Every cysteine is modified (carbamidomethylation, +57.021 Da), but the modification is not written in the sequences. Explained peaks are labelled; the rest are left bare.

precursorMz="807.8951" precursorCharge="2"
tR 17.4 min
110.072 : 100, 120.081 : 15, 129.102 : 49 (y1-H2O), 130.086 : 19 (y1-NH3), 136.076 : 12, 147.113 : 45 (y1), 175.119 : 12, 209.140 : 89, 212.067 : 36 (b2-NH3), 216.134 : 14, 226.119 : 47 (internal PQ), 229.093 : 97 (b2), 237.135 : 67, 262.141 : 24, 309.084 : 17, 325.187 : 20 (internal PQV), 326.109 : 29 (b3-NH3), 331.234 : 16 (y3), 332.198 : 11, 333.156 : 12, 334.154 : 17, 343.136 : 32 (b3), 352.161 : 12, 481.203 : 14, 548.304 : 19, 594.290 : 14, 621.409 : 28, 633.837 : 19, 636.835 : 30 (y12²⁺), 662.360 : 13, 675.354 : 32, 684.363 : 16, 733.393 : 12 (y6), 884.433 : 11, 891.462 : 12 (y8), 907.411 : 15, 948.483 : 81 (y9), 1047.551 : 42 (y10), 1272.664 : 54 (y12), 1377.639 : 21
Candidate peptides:
#1 NNNPQVGSACLEAIK: very high, 99%
Modifications: only the fixed ones
Calculated monoisotopic mass: 1613.7832 Da
Precursor error: -4.6 ppm
Cleavages seen: 8 of 14
From protein: Decapping nuclease RAI1 (RAI1, P53063)
Residues: 304-318
Species: Saccharomyces cerevisiae
Precursor neutral mass: 1613.776 Da

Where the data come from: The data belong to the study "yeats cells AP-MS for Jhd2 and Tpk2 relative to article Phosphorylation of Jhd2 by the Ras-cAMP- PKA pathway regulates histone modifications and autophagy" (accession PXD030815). This one is from Saccharomyces cerevisiae. Conditions of this sample: material: affinity-purified protein complexes from cell lysate; medium: YPD rich medium; time: grown to OD600 1.0; extract: anti-FLAG or IgG bead affinity purification, on-bead trypsin digest. Peptides were produced with trypsin as the protease. Spectra were recorded on Q Exactive HF using HCD fragmentation.